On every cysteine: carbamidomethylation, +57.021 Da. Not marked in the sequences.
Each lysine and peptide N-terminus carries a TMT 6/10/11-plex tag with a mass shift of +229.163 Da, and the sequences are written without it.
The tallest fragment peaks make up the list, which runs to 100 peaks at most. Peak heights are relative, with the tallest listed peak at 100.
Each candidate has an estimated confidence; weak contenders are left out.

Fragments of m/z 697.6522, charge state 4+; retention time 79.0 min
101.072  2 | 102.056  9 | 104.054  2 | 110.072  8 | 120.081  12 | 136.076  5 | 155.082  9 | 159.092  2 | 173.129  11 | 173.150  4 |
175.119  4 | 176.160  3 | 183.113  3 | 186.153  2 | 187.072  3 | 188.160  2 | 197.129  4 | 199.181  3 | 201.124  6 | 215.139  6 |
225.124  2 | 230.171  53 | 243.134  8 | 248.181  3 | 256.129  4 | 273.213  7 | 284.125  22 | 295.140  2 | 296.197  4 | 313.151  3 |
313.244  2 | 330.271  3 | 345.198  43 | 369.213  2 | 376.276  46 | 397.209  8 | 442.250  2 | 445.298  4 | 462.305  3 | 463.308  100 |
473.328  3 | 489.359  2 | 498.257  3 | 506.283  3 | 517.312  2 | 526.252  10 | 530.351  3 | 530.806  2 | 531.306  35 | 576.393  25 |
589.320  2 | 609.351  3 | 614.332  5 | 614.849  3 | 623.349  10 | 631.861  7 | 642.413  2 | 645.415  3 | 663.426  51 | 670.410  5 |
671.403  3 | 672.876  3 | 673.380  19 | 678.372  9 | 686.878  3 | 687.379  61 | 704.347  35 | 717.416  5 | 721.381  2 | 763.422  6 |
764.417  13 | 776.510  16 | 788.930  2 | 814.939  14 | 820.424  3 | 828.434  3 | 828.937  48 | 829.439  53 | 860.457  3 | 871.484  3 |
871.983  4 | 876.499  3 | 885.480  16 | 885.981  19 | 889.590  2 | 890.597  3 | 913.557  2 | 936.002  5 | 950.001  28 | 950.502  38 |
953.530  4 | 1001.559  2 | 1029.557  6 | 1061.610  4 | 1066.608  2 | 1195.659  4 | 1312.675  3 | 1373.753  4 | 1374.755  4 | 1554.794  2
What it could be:
1. DPFDKPSQPGELEILSISK	0.99
Modifications: only the fixed ones
Formula: C118[13C]12H210N25[15N]3O38
Mass error: +4.4 ppm
Explained intensity: 80%
Cleavages seen: 16 of 18
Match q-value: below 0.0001
From protein: Titin (Ttn, A2ASS6)
Residues: 32215-32233
Organism: Mus musculus
Neutral mass: 2786.580 Da
Order taken from the database: P6-S7, P9-G10
Fragment matches: 101.072: immonium Q | 102.056: immonium E | 120.081: immonium F | 155.082: int. PG | 173.129: int. LS-CO | 183.113: int. LS-H2O | 187.072: int. GE | 201.124: int. LS | 215.139: int. EL-CO | 225.124: int. EL-H2O | 230.171: intact tag | 243.134: int. EL | 284.125: int. PGE | 295.140: int. PSQ-H2O | 313.151: int. PSQ | 345.198: b1 | 376.276: y1 | 397.209: int. PGEL | 442.250: b2 | 445.298: y6²⁺ | 463.308: y2 | 526.252: int. PGELE | 531.306: b5²⁺ | 576.393: y3 | 589.320: b3 | 623.349: b7²⁺ | 645.415: y4-H2O | 663.426: y4 | 670.410: int. KPSQ | 678.372: b8-H2O²⁺ | 687.379: b8²⁺ | 704.347: b4 | 717.416: int. PFDK | 764.417: b10²⁺ | 776.510: y5 | 820.424: b11-NH3²⁺ | 828.937: b11²⁺ | 829.439: b11²⁺ 13C | 885.480: b12²⁺ | 885.981: b12²⁺ 13C | 889.590: y6 | 950.001: b13²⁺ | 950.502: b13²⁺ 13C | 1061.610: b5 | 1373.753: b8 | 1374.755: b8 13C

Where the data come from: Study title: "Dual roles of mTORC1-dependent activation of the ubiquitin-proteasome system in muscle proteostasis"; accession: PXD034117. organism=Mus musculus. Enzymatic digestion was performed using trypsin. The data come from Q Exactive HF.